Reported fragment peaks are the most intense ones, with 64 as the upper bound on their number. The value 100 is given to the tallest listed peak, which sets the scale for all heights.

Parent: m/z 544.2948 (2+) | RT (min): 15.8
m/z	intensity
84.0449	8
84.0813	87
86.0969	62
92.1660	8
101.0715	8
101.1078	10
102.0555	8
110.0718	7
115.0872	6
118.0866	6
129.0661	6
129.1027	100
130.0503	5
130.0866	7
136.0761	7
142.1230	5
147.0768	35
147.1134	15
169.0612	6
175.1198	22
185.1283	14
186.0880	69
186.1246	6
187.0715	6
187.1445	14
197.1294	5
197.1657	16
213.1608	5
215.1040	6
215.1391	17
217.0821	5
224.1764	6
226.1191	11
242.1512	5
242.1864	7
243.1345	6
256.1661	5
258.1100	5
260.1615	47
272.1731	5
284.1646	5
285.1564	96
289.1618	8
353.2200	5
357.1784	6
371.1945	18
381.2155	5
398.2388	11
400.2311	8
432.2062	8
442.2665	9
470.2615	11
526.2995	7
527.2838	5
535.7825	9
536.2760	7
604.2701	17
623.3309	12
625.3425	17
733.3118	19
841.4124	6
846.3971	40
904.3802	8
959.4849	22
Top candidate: KLLEGEENR, 99%
Modifications: none
Calculated monoisotopic mass: 1086.5669 Da
Mass error: +7.4 ppm
Backbone bonds with an ion: 6 of 8
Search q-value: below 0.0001
Neutral mass: 1086.575 Da
Residues the ladder does not order: G5-E7
What each peak is: y1+ +R at 175.1198 | y2+ +N at 289.1618 | y5+ +GEE at 604.2701 | y6+ +E at 733.3118 | y7+ +L at 846.3971 | y8+ +L at 959.4849 | b2+ +KL at 242.1864 | b2-H2O+ at 224.1764 | a1+ at 101.1078 | p-NH3++ at 535.7825 | immonium E-H2O at 84.0449 | immonium K-NH3 at 84.0813 | immonium L/I at 86.0969 | immonium E at 102.0555

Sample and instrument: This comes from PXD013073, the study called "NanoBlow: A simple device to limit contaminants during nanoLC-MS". This one is from Mus musculus. Sample conditions: material: brain tryptic digest; dose: 100 ng peptide injected. Proteolysis: trypsin. The peptide ions were fragmented by HCD; the mass spectrometer was Q Exactive.